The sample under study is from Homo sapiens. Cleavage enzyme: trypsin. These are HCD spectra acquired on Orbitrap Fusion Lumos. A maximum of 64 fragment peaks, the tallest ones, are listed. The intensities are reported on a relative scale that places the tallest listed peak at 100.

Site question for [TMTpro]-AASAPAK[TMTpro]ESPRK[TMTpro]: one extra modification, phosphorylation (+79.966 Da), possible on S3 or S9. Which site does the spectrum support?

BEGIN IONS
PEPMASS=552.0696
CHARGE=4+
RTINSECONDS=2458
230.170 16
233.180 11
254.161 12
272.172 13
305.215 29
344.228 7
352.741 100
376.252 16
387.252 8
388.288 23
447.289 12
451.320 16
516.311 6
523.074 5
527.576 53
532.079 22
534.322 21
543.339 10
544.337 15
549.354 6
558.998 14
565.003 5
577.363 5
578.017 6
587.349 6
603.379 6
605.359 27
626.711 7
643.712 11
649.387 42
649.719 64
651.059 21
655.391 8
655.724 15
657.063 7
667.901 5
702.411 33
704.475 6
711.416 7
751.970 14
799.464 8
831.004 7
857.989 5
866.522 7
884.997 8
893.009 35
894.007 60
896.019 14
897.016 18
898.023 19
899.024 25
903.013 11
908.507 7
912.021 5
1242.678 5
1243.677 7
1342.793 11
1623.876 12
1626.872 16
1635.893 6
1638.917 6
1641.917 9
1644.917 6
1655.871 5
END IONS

It is on S9, making the peptide [TMTpro]-AASAPAK[TMTpro]ES[Phospho]PRK[TMTpro]. The modification must be on S9, not on S3, to fit b3 at 534.322, b7(2+) at 603.379 and b4 at 605.359.

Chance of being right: 99%
Interpreted peaks: 352.741 (y3(2+)) | 527.576 (precursor-98(4+)) | 702.411 (b5) | 305.215 (tag ion) | 605.359 (b4) | 534.322 (b3) | 376.252 (b1) | 451.320 (y1) | 751.970 (y8-98(2+)) | 447.289 (b2) | 387.252 (y4-98(2+)) | 866.522 (y11-98(2+)) | 831.004 (y10-98(2+)) | 344.228 (y3-17(2+)) | 603.379 (b7(2+)) | 704.475 (y3) | 587.349 (b4-18) | 516.311 (b3-18) | 577.363 (a4) | 667.901 (b8(2+))